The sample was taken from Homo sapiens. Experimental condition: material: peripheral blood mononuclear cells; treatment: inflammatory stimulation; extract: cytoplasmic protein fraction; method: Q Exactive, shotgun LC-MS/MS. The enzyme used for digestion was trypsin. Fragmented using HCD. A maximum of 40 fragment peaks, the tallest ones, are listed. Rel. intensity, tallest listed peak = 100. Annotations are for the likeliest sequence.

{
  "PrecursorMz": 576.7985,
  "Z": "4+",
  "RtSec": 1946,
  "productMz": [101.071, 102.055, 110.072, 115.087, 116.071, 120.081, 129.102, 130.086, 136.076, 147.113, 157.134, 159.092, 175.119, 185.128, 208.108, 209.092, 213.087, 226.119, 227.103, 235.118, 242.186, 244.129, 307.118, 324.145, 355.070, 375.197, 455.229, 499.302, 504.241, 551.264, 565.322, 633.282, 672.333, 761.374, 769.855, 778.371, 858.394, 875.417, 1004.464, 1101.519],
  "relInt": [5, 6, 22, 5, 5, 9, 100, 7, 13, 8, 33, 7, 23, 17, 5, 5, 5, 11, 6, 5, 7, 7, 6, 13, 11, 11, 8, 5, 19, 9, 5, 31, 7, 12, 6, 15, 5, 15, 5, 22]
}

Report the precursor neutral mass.
By the relation M = (m/z − 1.00728) × 4, M is 2303.165 Da.

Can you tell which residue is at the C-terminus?
Residue: arginine (R).

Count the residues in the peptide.
19 amino acid residues.

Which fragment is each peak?
immonium E	102.055
immonium H	110.072
a2	157.134
immonium W	159.092
y1	175.119
b2	185.128
int(PE-H2O)	209.092
int(PD)	213.087
int(PE)	227.103
int(HP)	235.118
int(LK)	242.186
int(DK)	244.129
int(WH)	324.145
y3	375.197
int(ALKW)	499.302
y4	504.241
y9^2	551.264
int(LKWH)	565.322
y5	633.282
y11^2	672.333
y6	761.374
y13-NH3^2	769.855
y13^2	778.371
y7-NH3	858.394
y7	875.417
y8	1004.464
y9	1101.519

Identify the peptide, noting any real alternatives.
LALKWHPDKNPENKEEAER
Certainty: near certain, 99%

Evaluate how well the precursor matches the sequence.
Compared with the calculated m/z (576.7987), the error amounts to -0.4 ppm.

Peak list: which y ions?
y1, y3, y4, y5, y6, y7, y8, y9, y11 and y13.